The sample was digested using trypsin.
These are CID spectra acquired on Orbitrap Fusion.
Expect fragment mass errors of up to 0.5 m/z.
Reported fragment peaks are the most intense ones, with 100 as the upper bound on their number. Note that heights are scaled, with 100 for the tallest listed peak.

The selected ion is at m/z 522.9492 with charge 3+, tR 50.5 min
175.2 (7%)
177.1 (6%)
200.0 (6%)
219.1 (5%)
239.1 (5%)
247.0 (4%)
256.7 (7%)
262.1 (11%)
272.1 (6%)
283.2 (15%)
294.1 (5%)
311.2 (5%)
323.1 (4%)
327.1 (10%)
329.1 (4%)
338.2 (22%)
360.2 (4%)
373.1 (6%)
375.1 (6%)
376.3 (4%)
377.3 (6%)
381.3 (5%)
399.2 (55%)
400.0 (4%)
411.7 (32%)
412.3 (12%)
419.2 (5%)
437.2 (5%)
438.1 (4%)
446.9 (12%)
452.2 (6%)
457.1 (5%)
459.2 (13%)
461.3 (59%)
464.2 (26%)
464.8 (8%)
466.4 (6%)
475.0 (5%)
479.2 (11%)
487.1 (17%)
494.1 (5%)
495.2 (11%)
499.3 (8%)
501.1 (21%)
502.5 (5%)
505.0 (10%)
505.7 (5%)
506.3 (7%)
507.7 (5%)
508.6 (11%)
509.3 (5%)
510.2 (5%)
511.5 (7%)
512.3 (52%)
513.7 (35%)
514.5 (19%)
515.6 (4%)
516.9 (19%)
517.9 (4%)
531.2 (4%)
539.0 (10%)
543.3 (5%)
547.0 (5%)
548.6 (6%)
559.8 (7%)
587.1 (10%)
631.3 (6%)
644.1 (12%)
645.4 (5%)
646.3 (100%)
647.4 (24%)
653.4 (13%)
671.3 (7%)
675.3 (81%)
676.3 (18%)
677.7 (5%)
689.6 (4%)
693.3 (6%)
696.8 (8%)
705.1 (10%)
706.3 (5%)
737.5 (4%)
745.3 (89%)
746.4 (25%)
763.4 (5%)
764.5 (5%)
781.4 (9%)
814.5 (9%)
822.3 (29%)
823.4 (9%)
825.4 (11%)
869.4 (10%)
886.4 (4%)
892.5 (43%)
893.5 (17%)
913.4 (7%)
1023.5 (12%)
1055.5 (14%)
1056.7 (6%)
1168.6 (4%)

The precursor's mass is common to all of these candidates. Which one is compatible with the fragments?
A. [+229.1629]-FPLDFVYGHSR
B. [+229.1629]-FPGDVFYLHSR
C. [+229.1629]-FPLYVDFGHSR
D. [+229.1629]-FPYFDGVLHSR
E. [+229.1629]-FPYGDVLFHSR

Option B.

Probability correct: 0.99
Ions assigned: 175.2 is y1, 262.1 is y2, 399.2 is y3, 512.3 is y4, 675.3 is y5, 338.2 is y5++, 822.3 is y6, 411.7 is y6++, 461.3 is y7++, 377.3 is b1, 531.2 is b3, 646.3 is b4, 745.3 is b5, 892.5 is b6, 446.9 is b6++, 1055.5 is b7, 1168.6 is b8, 653.4 is b9++, 696.8 is b10++, 495.2 is y4-NH3, 516.9 is precursor-H2O+++, 400.0 is y3 M+1, 647.4 is b4 M+1, 676.3 is y5 M+1, 746.4 is b5 M+1, 823.4 is y6 M+1, 893.5 is b6 M+1, 1056.7 is b7 M+1